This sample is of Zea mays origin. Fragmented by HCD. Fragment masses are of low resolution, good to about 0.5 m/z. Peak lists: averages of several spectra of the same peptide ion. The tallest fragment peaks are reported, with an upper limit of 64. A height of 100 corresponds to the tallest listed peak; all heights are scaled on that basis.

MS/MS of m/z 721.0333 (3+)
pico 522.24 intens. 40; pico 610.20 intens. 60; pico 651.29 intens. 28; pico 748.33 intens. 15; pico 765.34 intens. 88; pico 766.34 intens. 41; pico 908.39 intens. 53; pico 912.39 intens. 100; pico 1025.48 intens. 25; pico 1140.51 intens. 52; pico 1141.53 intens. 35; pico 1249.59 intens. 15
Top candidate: GKPYYADLLDLFNEVEFK
How sure: 90%
Modified residues: none; Cleavages seen: 7 of 17; Taxon: Zea mays; Order not shown by the fragments: G1-L8, V15-K18
Peak assignments:
* 522.24 = y4+
* 651.29 = y5+
* 748.33 = y6-NH3+
* 765.34 = y6+
* 766.34 = y6+ iso1
* 908.39 = b8+
* 912.39 = y7+
* 1025.48 = y8+
* 1140.51 = y9+
* 1141.53 = y9+ iso1
* 1249.59 = b11+